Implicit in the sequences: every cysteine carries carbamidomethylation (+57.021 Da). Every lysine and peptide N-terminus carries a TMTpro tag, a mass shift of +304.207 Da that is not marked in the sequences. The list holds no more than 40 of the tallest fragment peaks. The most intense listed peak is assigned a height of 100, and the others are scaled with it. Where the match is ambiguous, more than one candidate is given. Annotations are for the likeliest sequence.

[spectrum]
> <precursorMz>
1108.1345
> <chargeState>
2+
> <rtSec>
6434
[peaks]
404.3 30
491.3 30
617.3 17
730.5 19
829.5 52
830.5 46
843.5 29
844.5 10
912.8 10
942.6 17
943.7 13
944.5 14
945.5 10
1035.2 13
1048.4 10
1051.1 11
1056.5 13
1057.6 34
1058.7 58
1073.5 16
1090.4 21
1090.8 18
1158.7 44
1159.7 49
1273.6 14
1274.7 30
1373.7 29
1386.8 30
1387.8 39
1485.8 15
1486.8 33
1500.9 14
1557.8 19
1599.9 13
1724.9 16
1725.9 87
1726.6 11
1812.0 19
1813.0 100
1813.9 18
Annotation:
617.3 → y6
829.5 → y8
944.5 → y9
1273.6 → y12
1485.8 → y14
1724.9 → y17
1812.0 → y18
404.3 → b1
491.3 → b2
730.5 → b5
843.5 → b6
942.6 → b7
1386.8 → b11
1057.6 → y10 or b8
1158.7 → y11 or b9
844.5 → b6+i
943.7 → b7+i
945.5 → y9+i
Leading candidate: VSPAALVDTLDLVGAQVSR
Conf.: 99%
Modified residues: only the fixed ones
Calculated monoisotopic mass: 2214.2544 Da
Precursor mass error: +0.0 ppm
Backbone bonds with an ion: 8 of 18
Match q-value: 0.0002
Source protein: Mycothiol-dependent maleylpyruvate isomerase metal-binding domain-containing protein (KY5_2184, A0A291Q6G9)
Protein positions: 105-123
Protein's organism: Streptomyces formicae
Observed mass: 2214.254 Da
Order not shown by the fragments: P3-A5, D8-L10, L12-V13, G14-R19

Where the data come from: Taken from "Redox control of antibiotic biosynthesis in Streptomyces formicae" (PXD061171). The sample originates from Streptomyces formicae. Sample details: material: whole-cell biomass; medium: SFM agar; time: 5 days growth. Protein digestion was performed with trypsin. Peptides were fragmented with CID and the spectra were recorded on Orbitrap Eclipse. Expect fragment mass errors of up to 0.5 m/z.